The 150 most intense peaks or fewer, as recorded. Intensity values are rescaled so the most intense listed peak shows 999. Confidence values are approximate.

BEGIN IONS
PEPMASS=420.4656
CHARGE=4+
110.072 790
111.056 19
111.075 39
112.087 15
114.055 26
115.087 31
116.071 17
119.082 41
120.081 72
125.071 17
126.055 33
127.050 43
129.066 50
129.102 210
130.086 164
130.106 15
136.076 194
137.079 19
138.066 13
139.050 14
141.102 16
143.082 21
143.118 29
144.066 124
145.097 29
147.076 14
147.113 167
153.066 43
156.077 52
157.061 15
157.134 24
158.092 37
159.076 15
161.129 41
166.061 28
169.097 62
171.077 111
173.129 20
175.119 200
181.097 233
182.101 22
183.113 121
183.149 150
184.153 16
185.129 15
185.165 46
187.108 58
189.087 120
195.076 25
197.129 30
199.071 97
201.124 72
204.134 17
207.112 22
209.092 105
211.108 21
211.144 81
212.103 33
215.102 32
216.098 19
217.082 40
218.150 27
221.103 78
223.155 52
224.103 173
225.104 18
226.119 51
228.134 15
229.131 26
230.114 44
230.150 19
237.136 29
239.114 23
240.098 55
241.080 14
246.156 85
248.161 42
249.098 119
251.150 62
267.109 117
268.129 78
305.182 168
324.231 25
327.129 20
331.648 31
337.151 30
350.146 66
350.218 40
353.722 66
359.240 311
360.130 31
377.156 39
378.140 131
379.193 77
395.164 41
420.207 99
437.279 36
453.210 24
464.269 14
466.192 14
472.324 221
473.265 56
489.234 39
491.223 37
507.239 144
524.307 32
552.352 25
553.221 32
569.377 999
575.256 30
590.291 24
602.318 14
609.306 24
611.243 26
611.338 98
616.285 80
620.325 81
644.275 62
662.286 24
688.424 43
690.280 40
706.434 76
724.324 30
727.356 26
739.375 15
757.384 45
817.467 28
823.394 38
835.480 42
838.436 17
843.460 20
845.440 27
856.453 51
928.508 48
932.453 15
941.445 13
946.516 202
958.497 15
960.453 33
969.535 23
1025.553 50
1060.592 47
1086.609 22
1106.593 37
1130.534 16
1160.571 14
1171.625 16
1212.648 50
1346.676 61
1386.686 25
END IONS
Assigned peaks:
m/z 147.113: y1
m/z 248.161: y2
m/z 305.182: y3
m/z 507.239: y5
m/z 620.325: y6
m/z 757.384: y7
m/z 379.193: y7^2
m/z 856.453: y8
m/z 969.535: y9
m/z 1106.593: y10
m/z 215.102: b2
m/z 823.394: b7
m/z 129.102: y1-H2O
m/z 130.086: y1-NH3
m/z 230.150: y2-H2O
m/z 116.071: y2-NH3^2
m/z 489.234: y5-H2O
m/z 602.318: y6-H2O
m/z 739.375: y7-H2O
m/z 838.436: y8-H2O
m/z 1346.676: y12-NH3
m/z 187.108: a2
m/z 350.218: int HIV
m/z 377.156: int QEH-H2O
m/z 395.164: int QEH
m/z 453.210: int HLSN(+0.98)
m/z 110.072: Imm-H
m/z 111.075: Imm-H M+1
m/z 130.106: y1-H2O M+1
Interpretation: VDTQEHIVHLSN(+0.98)GTK
Estimated confidence: firm
Precursor mass error: +0.6 ppm
Observed mass: 1677.833 Da

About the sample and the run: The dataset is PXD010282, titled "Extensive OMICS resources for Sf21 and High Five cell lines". Species listed for the study: Spodoptera frugiperda and Trichoplusia ni. Digest: trypsin. Where isotope peaks gave a fragment's charge, it was converted to its singly charged m/z.